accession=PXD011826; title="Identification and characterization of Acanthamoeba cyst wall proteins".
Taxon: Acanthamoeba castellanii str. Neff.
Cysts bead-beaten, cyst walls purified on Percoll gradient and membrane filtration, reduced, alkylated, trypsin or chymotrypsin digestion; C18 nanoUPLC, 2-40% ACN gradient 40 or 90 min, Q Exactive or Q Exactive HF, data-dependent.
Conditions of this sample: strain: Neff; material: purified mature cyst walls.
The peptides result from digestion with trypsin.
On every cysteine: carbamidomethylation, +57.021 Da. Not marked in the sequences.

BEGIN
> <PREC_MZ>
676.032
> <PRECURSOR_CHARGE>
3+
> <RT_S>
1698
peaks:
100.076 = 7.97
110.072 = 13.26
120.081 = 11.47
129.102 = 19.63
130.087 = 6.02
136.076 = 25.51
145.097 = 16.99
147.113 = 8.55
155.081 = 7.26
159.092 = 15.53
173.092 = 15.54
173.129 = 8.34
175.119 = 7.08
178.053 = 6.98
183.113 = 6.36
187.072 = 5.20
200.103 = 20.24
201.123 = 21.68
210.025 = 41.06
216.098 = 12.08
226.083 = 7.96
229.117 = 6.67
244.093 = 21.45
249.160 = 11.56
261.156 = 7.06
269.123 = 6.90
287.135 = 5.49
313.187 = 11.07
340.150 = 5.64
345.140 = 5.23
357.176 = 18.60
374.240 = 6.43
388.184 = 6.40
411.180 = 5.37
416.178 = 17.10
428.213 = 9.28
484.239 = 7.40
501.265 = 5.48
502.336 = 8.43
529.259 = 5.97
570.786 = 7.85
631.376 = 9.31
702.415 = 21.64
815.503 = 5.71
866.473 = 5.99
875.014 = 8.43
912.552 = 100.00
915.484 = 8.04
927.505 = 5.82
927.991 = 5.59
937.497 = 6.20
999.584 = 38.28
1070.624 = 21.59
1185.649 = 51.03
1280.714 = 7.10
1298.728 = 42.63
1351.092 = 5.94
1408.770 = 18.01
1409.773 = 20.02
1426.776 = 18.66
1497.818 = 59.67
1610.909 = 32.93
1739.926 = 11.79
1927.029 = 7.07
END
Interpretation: ATNELAQLDASPLAEKLNK
Probability: 99%
Close rivals: none
Mods: none
Chemical formula: C87H148N24O31
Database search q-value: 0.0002
Observed mass: 2025.074 Da
Order taken from the database: A1-T2
Ion assignments: y1-H2O (129.102), y1-NH3 (130.087), a2 (145.097), y1 (147.113), b2-H2O (155.081), b2 (173.092), int(DA) (187.072), int(AQ) (200.103), int(LD-CO) (201.123), int(TN) (216.098), int(NE-H2O) (226.083), int(LD) (229.117), int(NE) (244.093), y2 (261.156), b3-H2O (269.123), b3 (287.135), int(LAQ) (313.187), int(TNE) (345.140), int(NEL) (357.176), y3 (374.240), a4 (388.184), b4 (416.178), int(NELA) (428.213), a5 (501.265), y4 (502.336), b5 (529.259), y5 (631.376), y6 (702.415), y7 (815.503), y8 (912.552), y17++ (927.505), y9 (999.584), y10 (1070.624), y11 (1185.649), y12-H2O (1280.714), y12 (1298.728), y13-H2O (1408.770), y13-NH3 (1409.773), y13 (1426.776), y14 (1497.818), y15 (1610.909)